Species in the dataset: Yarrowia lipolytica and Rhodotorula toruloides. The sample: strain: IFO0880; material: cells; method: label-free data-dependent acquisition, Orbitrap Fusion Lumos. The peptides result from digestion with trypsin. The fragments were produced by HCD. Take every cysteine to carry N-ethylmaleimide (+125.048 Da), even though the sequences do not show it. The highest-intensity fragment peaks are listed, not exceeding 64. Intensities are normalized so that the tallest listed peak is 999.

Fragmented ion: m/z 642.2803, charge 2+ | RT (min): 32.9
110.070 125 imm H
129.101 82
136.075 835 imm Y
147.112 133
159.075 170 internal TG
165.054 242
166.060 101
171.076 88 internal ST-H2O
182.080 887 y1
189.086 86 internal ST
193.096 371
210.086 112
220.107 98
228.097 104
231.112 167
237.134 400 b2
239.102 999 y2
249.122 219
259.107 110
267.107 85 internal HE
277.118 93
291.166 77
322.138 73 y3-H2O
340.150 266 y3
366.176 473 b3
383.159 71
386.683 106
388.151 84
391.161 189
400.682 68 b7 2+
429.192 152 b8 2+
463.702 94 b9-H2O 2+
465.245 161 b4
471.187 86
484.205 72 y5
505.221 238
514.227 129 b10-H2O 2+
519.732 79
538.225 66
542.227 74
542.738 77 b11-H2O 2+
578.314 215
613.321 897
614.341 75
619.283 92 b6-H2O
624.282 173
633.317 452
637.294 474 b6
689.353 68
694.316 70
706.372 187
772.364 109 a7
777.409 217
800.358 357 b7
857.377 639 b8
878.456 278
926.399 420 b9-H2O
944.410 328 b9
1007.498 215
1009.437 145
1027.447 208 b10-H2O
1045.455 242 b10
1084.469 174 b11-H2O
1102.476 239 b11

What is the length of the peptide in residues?
Length: 12 residues.

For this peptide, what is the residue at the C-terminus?
Y, that is, tyrosine.

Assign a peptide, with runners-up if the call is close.
VHEVGDYGSTGY
Match confidence: 0.99
Other contenders: n/a

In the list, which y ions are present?
y1, y2, y3 and y5.

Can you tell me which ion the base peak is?
m/z 239.102 is labelled y2, which refers to the last 2 residues (GY), charge 1+.